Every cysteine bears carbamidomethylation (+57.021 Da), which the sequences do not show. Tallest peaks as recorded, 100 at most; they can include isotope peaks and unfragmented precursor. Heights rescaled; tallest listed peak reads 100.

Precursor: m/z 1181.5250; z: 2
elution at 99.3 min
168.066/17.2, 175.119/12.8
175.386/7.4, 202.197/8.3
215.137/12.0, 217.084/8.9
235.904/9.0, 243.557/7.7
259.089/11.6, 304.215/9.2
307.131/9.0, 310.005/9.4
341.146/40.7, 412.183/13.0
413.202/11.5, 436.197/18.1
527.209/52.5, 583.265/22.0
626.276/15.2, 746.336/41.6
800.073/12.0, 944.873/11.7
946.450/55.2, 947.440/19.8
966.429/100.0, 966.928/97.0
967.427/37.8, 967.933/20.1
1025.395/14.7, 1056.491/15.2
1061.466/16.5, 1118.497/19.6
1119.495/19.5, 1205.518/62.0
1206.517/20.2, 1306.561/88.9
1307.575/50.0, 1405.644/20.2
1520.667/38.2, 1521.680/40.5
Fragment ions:
m/z 175.119: y(1)
m/z 436.197: y(3)
m/z 583.265: y(4)
m/z 746.336: y(5)
m/z 946.450: y(7)
m/z 1061.466: y(8)
m/z 1118.497: y(9)
m/z 1205.518: y(10)
m/z 1306.561: y(11)
m/z 1405.644: y(12)
m/z 1520.667: y(13)
m/z 966.429: y(17) 2+
m/z 215.137: b(2)
m/z 1056.491: b(10)
m/z 413.202: b(4)-H2O
m/z 217.084: int. SE
m/z 341.146: int. PQD
m/z 412.183: int. PQDA
m/z 527.209: int. PQDAD
m/z 626.276: int. PQDADV
m/z 966.928: y(17) 2+ isotope
m/z 967.427: y(17) 2+ 2nd isotope
m/z 967.933: y(17) 2+ 3rd isotope
m/z 1119.495: y(9) isotope
m/z 1206.517: y(10) isotope
m/z 1307.575: y(11) isotope
m/z 1521.680: y(13) isotope
Leading candidate: ITSEPQDADVTSGN(+0.98)TVYFTCR
Certainty: 99%
Theoretical neutral mass: 2361.0431 Da
Error: -3.2 ppm
Matched intensity: 87%
Bonds covered: 13 of 20
From protein: Peroxidasin homolog (PXDN, Q92626)
Taxon: Homo sapiens
Order not shown by the fragments: I1-T2, S3-E4, P5-A8, T15-V16, T19-C20

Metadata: The sample was prepared from Homo sapiens. Sample details: strain: OVCAR433; material: exosomes from cell culture; health: epithelial ovarian cancer; method: Q Exactive LC-MS/MS. Digestion protease: trypsin. The data were collected using HCD fragmentation.